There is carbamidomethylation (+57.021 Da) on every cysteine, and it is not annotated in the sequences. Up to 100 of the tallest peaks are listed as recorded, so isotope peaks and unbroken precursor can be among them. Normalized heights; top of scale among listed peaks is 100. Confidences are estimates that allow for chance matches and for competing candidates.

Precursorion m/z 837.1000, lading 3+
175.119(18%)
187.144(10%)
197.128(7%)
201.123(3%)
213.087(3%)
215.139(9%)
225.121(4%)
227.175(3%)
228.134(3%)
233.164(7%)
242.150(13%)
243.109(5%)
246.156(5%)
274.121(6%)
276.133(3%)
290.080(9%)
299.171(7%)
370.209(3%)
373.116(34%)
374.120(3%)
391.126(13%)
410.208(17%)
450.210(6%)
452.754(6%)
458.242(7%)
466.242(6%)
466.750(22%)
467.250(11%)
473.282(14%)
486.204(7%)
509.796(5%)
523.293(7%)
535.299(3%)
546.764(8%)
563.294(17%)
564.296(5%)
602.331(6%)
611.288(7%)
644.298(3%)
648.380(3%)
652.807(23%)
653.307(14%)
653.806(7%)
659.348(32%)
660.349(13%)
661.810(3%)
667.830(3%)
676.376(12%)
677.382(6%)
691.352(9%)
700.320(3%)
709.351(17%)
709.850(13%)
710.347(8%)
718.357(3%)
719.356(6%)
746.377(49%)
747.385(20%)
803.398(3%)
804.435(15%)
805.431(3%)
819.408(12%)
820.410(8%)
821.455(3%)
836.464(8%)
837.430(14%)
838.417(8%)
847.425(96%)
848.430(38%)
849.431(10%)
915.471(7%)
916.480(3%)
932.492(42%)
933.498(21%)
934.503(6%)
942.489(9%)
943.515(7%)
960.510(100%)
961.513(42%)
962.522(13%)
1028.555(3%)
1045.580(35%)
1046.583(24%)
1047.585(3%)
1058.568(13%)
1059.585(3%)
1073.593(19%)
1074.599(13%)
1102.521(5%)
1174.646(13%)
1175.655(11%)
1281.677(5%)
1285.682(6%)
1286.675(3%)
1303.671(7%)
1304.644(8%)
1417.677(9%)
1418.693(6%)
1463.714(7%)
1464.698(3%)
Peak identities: 175.119 (y1 +R), 246.156 (y2 +A), 473.282 (y4 +NL), 602.331 (y5 +E), 659.348 (y6 +G), 746.377 (y7 +S), 847.425 (y8 +T), 960.510 (y9 +L), 1073.593 (y10 +I), 1174.646 (y11 +T), 1303.671 (y12 +E), 1463.714 (y13 +C), 563.294 (b5), 676.376 (b6 +I), 804.435 (b7 +Q), 932.492 (b8 +Q), 466.750 (b8(2+)), 1045.580 (b9 +I), 523.293 (b9(2+)), 667.830 (b11(2+) +CE), 718.357 (b12(2+) +T), 1285.682 (y12-18), 915.471 (b8-17), 458.242 (b8-17(2+)), 1028.555 (b9-17), 1417.677 (b12-18), 709.351 (b12-18(2+)), 535.299 (a5), 648.380 (a6), 187.144 (int. TI-28), 197.128 (int. TI-18), 215.139 (int. TI), 227.175 (int. IL), 228.134 (int. NL), 242.150 (int. IQ), 274.121 (int. IC), 290.080 (int. CE), 299.171 (int. NLA), 370.209 (int. IQQ), 373.116 (int. CET-18), 391.126 (int. CET), 450.210 (int. PQSH), 466.242 (int. QSHI), 691.352 (int. PQSHIQ), 374.120 (int. CET-18 isotope), 467.250 (b8(2+) isotope), 564.296 (b5 isotope), 660.349 (y6 isotope), 677.382 (b6 isotope), 709.850 (b12-18(2+) isotope), 710.347 (b12-18(2+) 2nd isotope), 747.385 (y7 isotope), 805.431 (b7 isotope), 848.430 (y8 isotope), 849.431 (y8 2nd isotope), 916.480 (b8-17 isotope), 933.498 (b8 isotope), 934.503 (b8 2nd isotope), 961.513 (y9 isotope), 962.522 (y9 2nd isotope), 1046.583 (b9 isotope), 1047.585 (b9 2nd isotope), 1074.599 (y10 isotope), 1175.655 (y11 isotope), 1286.675 (y12-18 isotope), 1418.693 (b12-18 isotope)
Interpretation: IPQSHIQQICETILTSGENLAR picked at isotope +1 (0.90)
Modified residues: only the fixed ones | Elemental formula: C106H178N32O36S | Bond coverage: 16 of 21 | Protein: Glutathione S-transferase LANCL1 (LANCL1, O43813) | Organism: Homo sapiens | Order taken from the database: I1-H5, N19-L20

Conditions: The sample was sourced from Homo sapiens. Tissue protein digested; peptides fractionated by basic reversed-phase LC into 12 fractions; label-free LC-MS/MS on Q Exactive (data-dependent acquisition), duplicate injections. Sample details: material: lung tissue; clinical group: lung squamous cell carcinoma tumor; method: label-free LC-MS/MS, Q Exactive, basic reversed-phase fractionation; fraction: bRPLC fraction 02. Proteins were cut into peptides with trypsin. These are HCD spectra.